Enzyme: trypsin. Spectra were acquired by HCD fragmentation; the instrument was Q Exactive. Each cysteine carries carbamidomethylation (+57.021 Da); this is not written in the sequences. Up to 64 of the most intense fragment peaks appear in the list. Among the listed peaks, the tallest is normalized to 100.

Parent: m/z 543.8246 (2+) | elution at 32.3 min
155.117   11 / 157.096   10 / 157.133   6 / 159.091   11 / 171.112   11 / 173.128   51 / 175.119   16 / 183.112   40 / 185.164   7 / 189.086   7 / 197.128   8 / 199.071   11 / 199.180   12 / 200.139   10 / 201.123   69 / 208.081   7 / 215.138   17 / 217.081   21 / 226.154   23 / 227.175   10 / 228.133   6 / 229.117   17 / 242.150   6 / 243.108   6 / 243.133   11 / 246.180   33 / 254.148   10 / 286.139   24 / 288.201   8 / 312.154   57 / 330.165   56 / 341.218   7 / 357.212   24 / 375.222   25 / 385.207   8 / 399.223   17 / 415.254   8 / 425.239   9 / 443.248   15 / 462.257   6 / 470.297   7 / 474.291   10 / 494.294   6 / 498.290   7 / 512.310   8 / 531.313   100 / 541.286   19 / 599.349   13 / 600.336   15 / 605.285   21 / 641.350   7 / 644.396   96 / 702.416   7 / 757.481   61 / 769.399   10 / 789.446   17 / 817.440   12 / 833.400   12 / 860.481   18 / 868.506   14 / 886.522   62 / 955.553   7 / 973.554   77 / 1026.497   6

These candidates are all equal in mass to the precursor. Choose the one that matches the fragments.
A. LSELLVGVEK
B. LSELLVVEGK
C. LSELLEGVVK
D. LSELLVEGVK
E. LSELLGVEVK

E: LSELLGVEVK. How many b and y ions match? 9 for A, 8 for B, 9 for C, 9 for D and 11 for E.

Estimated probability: 98%
What each peak is: 246.180: y2 +VK, 375.222: y3 +E, 474.291: y4 +V, 531.313: y5 +G, 644.396: y6 +L, 757.481: y7 +L, 886.522: y8 +E, 973.554: y9 +S, 201.123: b2 +LS, 330.165: b3 +E, 443.248: b4 +L, 357.212: y3-H2O, 868.506: y8-H2O, 183.112: b2-H2O, 312.154: b3-H2O, 425.239: b4-H2O, 173.128: a2, 415.254: a4, 157.096: int GV, 171.112: int LG, 189.086: int SE-CO, 199.071: int SE-H2O, 199.180: int LL-CO, 215.138: int EL-CO, 217.081: int SE, 227.175: int LL, 229.117: int VE, 243.133: int EL, 286.139: int GVE, 385.207: int GVEV, 399.223: int LGVE